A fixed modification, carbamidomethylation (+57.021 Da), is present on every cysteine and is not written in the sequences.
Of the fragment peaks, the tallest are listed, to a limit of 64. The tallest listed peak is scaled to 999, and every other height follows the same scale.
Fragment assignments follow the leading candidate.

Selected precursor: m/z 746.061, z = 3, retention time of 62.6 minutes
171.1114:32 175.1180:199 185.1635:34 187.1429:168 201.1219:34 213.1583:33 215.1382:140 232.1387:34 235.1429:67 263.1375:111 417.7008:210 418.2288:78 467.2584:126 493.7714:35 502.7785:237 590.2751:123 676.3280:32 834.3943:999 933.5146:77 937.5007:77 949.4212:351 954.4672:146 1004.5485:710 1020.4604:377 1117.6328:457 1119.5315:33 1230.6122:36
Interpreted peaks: 418.2288 = y4; 590.2751 = y6; 834.3943 = y8; 417.7008 = y8^2; 949.4212 = y9; 1020.4604 = y10; 1119.5315 = y11; 215.1382 = b2; 933.5146 = b10; 467.2584 = b10^2; 1004.5485 = b11; 502.7785 = b11^2; 1117.6328 = b12; 493.7714 = b11-H2O^2; 187.1429 = a2; 171.1114 = VA internal; 185.1635 = LV-CO internal; 213.1583 = LV internal
Proposed peptide: TIAAHPGATLALVADPFGDAAEK (prob. 90%)
Chemical formula: C100H158N26O32 | Monoisotopic mass: 2235.1535 Da | Explained intensity: 85% | Backbone bonds with an ion: 9 of 22 | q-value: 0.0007 | Precursor neutral mass: 2235.161 Da | Order taken from the database: T1-I2, A3-L10, P16-F17, G18-D19, A20-K23

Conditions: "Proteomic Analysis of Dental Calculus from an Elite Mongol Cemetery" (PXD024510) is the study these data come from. Conditions of this sample: organism: Homo sapiens; material: dental calculus (archaeological); extract: SP3 protein extraction, trypsin digest. Digestion of the proteins employed trypsin. The mass spectrometer was Q Exactive.